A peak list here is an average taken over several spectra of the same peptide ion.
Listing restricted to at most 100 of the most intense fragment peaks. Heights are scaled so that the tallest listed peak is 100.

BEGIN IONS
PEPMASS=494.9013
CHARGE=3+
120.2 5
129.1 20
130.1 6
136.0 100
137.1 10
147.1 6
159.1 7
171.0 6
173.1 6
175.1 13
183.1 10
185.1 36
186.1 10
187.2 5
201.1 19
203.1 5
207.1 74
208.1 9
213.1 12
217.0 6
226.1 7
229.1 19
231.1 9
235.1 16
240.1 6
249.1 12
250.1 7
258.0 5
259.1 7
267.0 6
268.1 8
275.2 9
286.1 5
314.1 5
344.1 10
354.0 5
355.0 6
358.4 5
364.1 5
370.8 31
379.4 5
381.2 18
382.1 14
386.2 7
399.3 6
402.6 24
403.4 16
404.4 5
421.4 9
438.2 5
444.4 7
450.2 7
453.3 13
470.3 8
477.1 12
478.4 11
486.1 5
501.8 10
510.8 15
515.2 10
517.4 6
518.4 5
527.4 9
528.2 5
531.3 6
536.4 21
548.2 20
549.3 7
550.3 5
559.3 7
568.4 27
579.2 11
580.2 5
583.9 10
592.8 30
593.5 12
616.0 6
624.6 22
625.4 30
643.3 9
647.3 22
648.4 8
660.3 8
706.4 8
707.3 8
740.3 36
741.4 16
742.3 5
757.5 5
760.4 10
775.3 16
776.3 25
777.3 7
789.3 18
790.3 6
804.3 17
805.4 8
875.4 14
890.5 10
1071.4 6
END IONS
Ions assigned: y1 +R = 175.1; y3 +QM[+15.9949] = 450.2; y4 +E = 579.2; y6 +PK = 804.3; y6++ = 402.6; y8++ +DT = 510.8; y9++ +D = 568.4; y11++ +YI = 706.4; b2 +AY = 235.1; b7 = 776.3; b9++ +KE = 517.4; b2-H2O = 217.0; a2 = 207.1; immonium Y = 136.0; y4 isotope = 580.2; b7 isotope = 777.3; y6 isotope = 805.4
Interpretation: AYIDDTPKEQM[+15.9949]R [0.99]
Modifications: oxidation on M11
Molecular formula: C62H99N17O23S
Calculated monoisotopic mass: 1481.6820 Da
Share of listed intensity explained: 29%
Cleavages seen: 9 of 11
Residues whose order the peaks leave open: D5-T6, Q10-M11

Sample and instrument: This one is from Zea mays. Fragmentation: HCD. Fragment masses are of low resolution, good to about 0.5 m/z.